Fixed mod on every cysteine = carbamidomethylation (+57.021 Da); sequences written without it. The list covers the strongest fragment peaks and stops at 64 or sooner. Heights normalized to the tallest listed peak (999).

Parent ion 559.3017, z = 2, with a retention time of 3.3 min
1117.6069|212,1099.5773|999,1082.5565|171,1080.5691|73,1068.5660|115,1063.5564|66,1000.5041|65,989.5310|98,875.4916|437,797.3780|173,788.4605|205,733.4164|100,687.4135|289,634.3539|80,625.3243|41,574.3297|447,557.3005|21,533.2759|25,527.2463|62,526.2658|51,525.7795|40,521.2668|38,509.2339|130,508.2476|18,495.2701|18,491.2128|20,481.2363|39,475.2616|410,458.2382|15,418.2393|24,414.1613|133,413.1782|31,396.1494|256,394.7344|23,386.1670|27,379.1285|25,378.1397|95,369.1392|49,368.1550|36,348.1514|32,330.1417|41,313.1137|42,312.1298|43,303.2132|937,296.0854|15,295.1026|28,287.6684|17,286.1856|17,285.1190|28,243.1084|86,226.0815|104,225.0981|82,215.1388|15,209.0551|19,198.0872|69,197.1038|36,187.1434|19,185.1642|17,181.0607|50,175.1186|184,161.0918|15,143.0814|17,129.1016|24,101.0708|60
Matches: {"QNSTLVGDKR": 0.99}
PTMs: none
Theoretical neutral mass: 1116.5887 Da
Mass error: +0.1 ppm
Intensity explained: 58%
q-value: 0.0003
Precursor neutral mass: 1116.589 Da
Ions assigned:
- 101.0708: a1
- 175.1186: y1
- 187.1434: internal TL-CO
- 215.1388: internal TL
- 225.0981: b2-H2O
- 226.0815: b2-NH3
- 243.1084: b2
- 286.1856: y2-NH3
- 287.6684: y5^2+
- 303.2132: y2
- 312.1298: b3-H2O
- 313.1137: b3-NH3
- 330.1417: b3
- 394.7344: y7^2+
- 413.1782: b4-H2O
- 414.1613: b4-NH3
- 418.2393: y3
- 458.2382: y4-NH3
- 475.2616: y4
- 495.2701: y9^2+
- 526.2658: b5-H2O
- 527.2463: b5-NH3
- 557.3005: y5-NH3
- 574.3297: y5
- 625.3243: b6-H2O
- 687.4135: y6
- 788.4605: y7
- 797.3780: b8-H2O
- 875.4916: y8
- 989.5310: y9

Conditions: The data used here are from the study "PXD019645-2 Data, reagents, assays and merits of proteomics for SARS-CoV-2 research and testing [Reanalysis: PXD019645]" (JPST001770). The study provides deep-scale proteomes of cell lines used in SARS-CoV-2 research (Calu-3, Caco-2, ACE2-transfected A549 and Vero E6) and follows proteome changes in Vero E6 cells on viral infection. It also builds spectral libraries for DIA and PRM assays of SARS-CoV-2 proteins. Proteins were subjected to digestion with trypsin. The data come from Orbitrap Fusion Lumos.